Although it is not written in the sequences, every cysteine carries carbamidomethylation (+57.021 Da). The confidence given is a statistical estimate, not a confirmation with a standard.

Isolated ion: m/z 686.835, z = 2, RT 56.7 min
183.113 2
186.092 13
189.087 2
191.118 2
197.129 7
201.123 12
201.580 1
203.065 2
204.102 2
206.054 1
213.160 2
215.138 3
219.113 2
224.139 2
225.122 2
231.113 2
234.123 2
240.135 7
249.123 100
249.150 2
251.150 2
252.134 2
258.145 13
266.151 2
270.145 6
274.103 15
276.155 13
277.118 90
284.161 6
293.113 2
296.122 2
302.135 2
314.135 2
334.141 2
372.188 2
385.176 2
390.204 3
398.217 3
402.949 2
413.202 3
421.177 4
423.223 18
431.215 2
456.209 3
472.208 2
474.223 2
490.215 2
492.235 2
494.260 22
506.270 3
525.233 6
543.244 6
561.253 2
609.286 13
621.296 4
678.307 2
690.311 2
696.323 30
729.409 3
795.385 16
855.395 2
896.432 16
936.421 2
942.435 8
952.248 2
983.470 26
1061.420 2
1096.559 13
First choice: FELSTVSDAFEK
Reliability: very strong, 99%
Modified residues: none
Molecular formula: C62H93N13O22
Intensity explained: 76%
Cleavages seen: 9 of 11
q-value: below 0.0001
Observed mass: 1371.655 Da
Order not fixed by the main ion series: F1-E2, E11-K12
Assigned peaks: 183.11 is int LS-H2O; 189.09 is int ST; 191.12 is int AF-CO; 201.12 is int LS; 203.07 is int SD; 219.11 is int AF; 249.12 is a2; 258.15 is y2-H2O; 274.10 is int SDA; 276.16 is y2; 277.12 is b2; 302.14 is int VSD; 334.14 is int DAF; 372.19 is b3-H2O; 390.20 is b3; 423.22 is y3; 431.22 is int ELST; 492.24 is y9²⁺; 494.26 is y4; 609.29 is y5; 678.31 is y6-H2O; 696.32 is y6; 795.39 is y7; 896.43 is y8; 983.47 is y9; 1096.56 is y10

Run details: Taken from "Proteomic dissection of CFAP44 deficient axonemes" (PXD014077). The specimen is from Leishmania mexicana MHOM/GT/2001/U1103. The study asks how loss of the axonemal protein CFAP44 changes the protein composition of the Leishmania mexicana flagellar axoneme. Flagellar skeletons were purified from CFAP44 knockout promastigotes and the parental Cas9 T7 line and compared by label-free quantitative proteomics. Conditions of this sample: strain: MHOM/GT/2001/U1103 Cas9 T7; material: flagellar skeletons (axonemes) of promastigotes; genotype: parental (Cas9 T7); extract: detergent- and salt-insoluble flagellar skeleton fraction. Peptides were produced with trypsin as the protease. Precursors were fragmented using HCD; instrument: Q Exactive.